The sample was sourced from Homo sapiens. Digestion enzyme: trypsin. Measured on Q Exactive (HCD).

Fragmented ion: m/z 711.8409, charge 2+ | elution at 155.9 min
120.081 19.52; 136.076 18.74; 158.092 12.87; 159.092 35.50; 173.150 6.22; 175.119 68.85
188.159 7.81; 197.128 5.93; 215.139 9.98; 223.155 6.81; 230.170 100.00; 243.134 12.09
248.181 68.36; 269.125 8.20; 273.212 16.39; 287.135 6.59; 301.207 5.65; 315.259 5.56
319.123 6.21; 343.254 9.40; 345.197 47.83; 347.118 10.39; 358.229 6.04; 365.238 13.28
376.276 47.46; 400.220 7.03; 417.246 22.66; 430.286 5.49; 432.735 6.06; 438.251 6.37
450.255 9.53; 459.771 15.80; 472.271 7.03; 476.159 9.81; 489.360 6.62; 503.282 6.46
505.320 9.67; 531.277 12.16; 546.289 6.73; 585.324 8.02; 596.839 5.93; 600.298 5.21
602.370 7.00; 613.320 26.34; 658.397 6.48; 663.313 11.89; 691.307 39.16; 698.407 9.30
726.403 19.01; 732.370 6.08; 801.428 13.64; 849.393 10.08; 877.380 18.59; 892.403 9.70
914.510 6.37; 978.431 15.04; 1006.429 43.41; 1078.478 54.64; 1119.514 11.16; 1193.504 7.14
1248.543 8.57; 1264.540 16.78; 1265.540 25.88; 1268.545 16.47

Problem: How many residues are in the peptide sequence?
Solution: The peptide is 8 residues long.

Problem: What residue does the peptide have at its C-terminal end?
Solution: R = arginine.

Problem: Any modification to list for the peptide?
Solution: Yes, record a TMT 6/10/11-plex tag on the N-terminus and carbamidomethylation on C3.

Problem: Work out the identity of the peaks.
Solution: 175.119 [y1] | 417.246 [y3] | 546.289 [y4] | 732.370 [y5] | 892.403 [y6] | 1078.478 [y7] | 345.197 [b1] | 531.277 [b2] | 691.307 [b3] | 877.380 [b4] | 1006.429 [b5] | 1119.514 [b6] | 158.092 [y1-17] | 287.135 [y2-17] | 400.220 [y3-17] | 503.282 [a2] | 663.313 [a3] | 849.393 [a4] | 978.431 [a5] | 476.159 [C(cam)WE internal] | 159.092 [Imm-W] | 230.170 [cleaved tag]

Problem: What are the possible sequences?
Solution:
1. (tmt)-DWC(cam)WELER 0.90

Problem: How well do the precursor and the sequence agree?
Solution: Calculated m/z 711.8373 implies an error of +5.0 ppm.

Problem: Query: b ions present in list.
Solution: b1, b2, b3, b4, b5 and b6.

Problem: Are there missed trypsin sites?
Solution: It has none.